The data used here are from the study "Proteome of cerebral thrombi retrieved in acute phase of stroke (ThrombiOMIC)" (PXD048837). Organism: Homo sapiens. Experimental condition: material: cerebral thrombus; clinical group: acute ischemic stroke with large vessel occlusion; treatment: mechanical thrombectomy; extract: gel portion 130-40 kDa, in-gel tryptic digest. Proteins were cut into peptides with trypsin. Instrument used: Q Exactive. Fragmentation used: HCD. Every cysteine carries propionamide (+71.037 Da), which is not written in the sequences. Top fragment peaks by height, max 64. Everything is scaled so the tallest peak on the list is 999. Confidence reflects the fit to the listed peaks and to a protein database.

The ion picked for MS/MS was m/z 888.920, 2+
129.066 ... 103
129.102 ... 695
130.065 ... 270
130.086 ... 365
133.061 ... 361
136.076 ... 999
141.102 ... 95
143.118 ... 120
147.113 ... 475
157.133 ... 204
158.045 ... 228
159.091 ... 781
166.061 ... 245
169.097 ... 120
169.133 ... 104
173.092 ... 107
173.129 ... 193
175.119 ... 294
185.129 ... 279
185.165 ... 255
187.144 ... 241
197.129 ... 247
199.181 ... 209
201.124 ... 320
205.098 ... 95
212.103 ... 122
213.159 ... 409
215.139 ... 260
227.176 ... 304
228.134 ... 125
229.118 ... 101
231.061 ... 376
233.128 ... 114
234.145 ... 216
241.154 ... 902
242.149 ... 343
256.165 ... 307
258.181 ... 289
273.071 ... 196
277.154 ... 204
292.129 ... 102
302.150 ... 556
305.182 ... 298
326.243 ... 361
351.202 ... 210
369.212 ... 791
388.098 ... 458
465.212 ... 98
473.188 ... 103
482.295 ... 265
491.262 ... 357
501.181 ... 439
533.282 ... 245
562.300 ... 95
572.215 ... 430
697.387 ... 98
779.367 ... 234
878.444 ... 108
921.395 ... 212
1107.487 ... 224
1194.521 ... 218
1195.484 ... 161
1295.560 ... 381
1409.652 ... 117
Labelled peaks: 147.113 [y1 +K] | 234.145 [y2 +S] | 305.182 [y3 +A] | 491.262 [y4 +W] | 562.300 [y5 +A] | 921.395 [y8 +DED] | 1107.487 [y9 +W] | 1194.521 [y10 +S] | 1295.560 [y11 +T] | 241.154 [b2 +[+27.9949]-VL] | 369.212 [b3 +Q] | 482.295 [b4 +L] | 129.102 [y1-H2O] | 130.086 [y1-NH3] | 351.202 [b3-H2O] | 213.159 [a2] | 159.091 [imm. W]
Top candidate: [+27.9949]-VLQLTSWDEDAWASK
Assignment confidence: 0.85
Not ruled out: none found
Modifications: formylation on the N-terminus
Elemental formula: C80H117N19O27
Calculated mass: 1775.8366 Da
Explained intensity: 38%
Bond coverage: 11 of 14
From protein: Vinculin (VCL, P18206)
Observed mass: 1775.825 Da
Order not shown by the fragments: V1-L2, D8-D10